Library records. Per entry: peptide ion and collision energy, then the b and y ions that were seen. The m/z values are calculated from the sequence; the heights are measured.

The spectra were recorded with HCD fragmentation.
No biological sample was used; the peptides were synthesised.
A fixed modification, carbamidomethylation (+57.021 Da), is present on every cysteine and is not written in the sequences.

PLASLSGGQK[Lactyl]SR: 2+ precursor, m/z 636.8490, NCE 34
175.119 11 y1
211.144 45 b2
262.151 3 y2
282.181 26 b3
369.213 14 b4
462.267 3 y3
482.297 3 b5
590.326 3 y4
647.347 9 y5
704.369 32 y6
791.401 87 y7
904.485 29 y8
991.517 53 y9
1062.554 100 y10
1175.638 24 y11

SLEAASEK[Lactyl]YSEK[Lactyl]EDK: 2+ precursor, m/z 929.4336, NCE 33
147.113 18 y1
201.123 100 b2
262.140 30 y2
330.166 71 b3
391.182 17 y3
401.203 27 b4
472.240 11 b5
559.272 5 b6
585.780 6 y8^2
591.298 60 y4
720.341 24 y5
807.373 73 y6
970.436 95 y7
1170.552 56 y8
1299.595 32 y9
1386.627 86 y10
1457.664 37 y11
1528.701 24 y12

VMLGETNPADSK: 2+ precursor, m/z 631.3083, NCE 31
147.113 21 y1
231.116 85 b2
234.145 21 y2
316.156 5 y6^2
344.200 16 b3
349.172 8 y3
366.680 2 y7^2
420.209 6 y4
431.201 2 y8^2
516.254 3 y10^2
517.262 66 y5
530.264 2 b5
732.352 35 y7
861.395 9 y8
918.416 100 y9
1028.472 1 b10
1031.500 82 y10
1115.504 2 b11
1162.541 10 y11

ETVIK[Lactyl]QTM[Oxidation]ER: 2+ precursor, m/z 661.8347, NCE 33
175.119 39 y1
231.098 22 b2
304.162 8 y2
330.166 29 b3
440.713 21 y6^2
443.250 5 b4
451.197 9 y3
497.255 13 y7^2
546.790 2 y8^2
552.245 38 y4
643.366 6 b5
680.303 77 y5
880.419 100 y6
993.503 57 y7
1092.572 16 y8

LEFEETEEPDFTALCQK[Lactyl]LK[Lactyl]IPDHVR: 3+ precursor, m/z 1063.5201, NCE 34
175.119 28 y1
243.134 53 b2
274.187 5 y2
390.202 8 b3
411.246 37 y3
519.245 7 b4
623.326 100 y5
736.410 29 y6
878.378 6 b7
936.526 28 y7
1049.610 20 y8
1249.726 9 y9

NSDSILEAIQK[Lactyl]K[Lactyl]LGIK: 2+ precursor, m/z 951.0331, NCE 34
147.113 25 y1
202.082 65 b2
260.197 9 y2
317.109 31 b3
317.218 42 y3
404.141 56 b4
430.302 50 y4
517.225 18 b5
630.309 8 b6
630.419 58 y5
830.389 9 b8
830.535 49 y6
958.593 61 y7
1071.677 59 y8
1142.714 85 y9
1271.757 94 y10
1384.841 100 y11
1497.925 14 y12
1584.957 9 y13

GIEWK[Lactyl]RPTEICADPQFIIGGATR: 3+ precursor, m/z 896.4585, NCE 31
171.113 34 b2
175.119 26 y1
276.167 3 y2
300.155 13 b3
404.225 8 y4
461.247 71 y5
486.235 26 b4
520.780 1 b8^2
530.301 50 y10^2
574.331 64 y6
585.301 6 b9^2
641.843 1 b10^2
686.351 12 b5
687.415 42 y7
759.890 1 y14^2
814.891 5 b13^2
834.483 57 y8
842.452 16 b6
863.417 2 b14^2
939.505 2 b7
962.542 9 y9
1040.552 4 b8
1059.595 100 y10
1114.064 1 b18^2
1169.595 34 b9
1174.621 11 y11
1245.659 10 y12
1259.131 1 y21^2
1282.679 21 b10

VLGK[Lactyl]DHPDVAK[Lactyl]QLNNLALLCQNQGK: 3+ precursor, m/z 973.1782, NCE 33
147.113 41 y1
204.134 31 y2
213.160 33 b2
332.193 28 y3
446.236 62 y4
574.294 28 y5
652.846 18 b11^2
716.875 39 b12^2
722.383 38 b6
887.460 31 b15^2
934.463 48 b8
944.002 58 b16^2
1031.530 61 y9
1033.531 93 b9
1104.568 100 b10
1304.684 85 b11
1432.743 68 b12
1545.827 27 b13
1773.913 14 b15

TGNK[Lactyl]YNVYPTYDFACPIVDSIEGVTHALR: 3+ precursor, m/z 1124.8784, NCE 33
159.076 2 b2
175.119 11 y1
237.121 2 b4^2
273.119 8 b3
288.203 6 y2
299.177 1 y5^2
359.240 9 y3
377.222 2 y7^2
441.743 1 y8^2
473.235 30 b4
496.299 11 y4
506.740 1 b8^2
541.801 1 y10^2
597.347 24 y5
599.315 1 y11^2
636.299 15 b5
648.849 2 y12^2
687.322 1 b11^2
696.415 5 y6
750.342 9 b6
753.437 39 y7
753.917 10 y14^2
849.410 24 b7
882.479 36 y8
995.563 13 y9
1012.473 19 b8
1082.595 46 y10
1109.526 1 b9
1197.622 62 y11
1210.574 2 b10
1296.691 43 y12
1369.168 1 y24^2
1373.637 1 b11
1409.775 9 y13
1488.664 2 b12
1506.828 100 y14
1706.770 1 b14

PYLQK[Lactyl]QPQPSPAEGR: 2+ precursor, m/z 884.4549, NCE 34
175.119 6 y1
232.140 8 y2
261.123 30 b2
374.207 11 b3
432.220 2 y4
502.266 13 b4
529.273 11 y5
616.305 2 y6
702.382 12 b5
713.358 32 y7
830.441 9 b6
841.416 4 y8
927.493 2 b7
938.469 100 y9
1066.528 19 y10
1266.644 23 y11
1394.702 11 y12
1507.786 7 y13
1670.850 2 y14